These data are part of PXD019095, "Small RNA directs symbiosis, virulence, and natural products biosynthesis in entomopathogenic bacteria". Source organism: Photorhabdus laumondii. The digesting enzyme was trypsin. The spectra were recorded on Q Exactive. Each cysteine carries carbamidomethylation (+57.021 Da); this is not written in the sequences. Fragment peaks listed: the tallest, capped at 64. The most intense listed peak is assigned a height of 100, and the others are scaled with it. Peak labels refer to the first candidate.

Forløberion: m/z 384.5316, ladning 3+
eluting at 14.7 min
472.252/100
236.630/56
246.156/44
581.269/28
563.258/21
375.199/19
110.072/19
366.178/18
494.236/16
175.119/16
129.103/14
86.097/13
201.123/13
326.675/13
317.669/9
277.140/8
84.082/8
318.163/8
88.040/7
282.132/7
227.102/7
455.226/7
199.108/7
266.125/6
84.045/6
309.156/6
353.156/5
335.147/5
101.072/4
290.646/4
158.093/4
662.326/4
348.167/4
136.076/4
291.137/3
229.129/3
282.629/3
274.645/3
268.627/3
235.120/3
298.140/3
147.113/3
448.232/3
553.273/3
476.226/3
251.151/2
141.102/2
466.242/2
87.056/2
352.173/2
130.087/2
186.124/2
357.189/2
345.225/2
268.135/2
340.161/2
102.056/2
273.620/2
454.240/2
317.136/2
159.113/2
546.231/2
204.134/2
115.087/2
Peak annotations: 175.119 y1 +R | 246.156 y2 +A | 375.199 y3 +E | 472.252 y4 +P | 236.630 y4++ | 366.178 b3 +DIH | 494.236 b4 +Q | 581.269 b5 +S | 291.137 b5++ | 158.093 y1-NH3 | 229.129 y2-NH3 | 357.189 y3-H2O | 454.240 y4-H2O | 455.226 y4-NH3 | 348.167 b3-H2O | 476.226 b4-H2O | 563.258 b5-H2O | 282.132 b5-H2O++ | 662.326 b6-H2O | 88.040 a1 | 201.123 a2 | 466.242 a4 | 553.273 a5 | 199.108 int(PE-CO) | 227.102 int(PE) | 251.151 int(IH) | 266.125 int(HQ) | 298.140 int(PEA) | 335.147 int(HQS-H2O) | 353.156 int(HQS) | 84.045 E-H2O immonium | 86.097 L/I immonium | 101.072 Q immonium | 102.056 E immonium | 110.072 H immonium | 282.629 b5-H2O++ 13C
Candidate peptides:
- DIHQSVPEAR, high, 99%
Mods: none | Intensity explained: 80% | Cleavages seen: 7 of 9 | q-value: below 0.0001 | Order taken from the database: D1-H3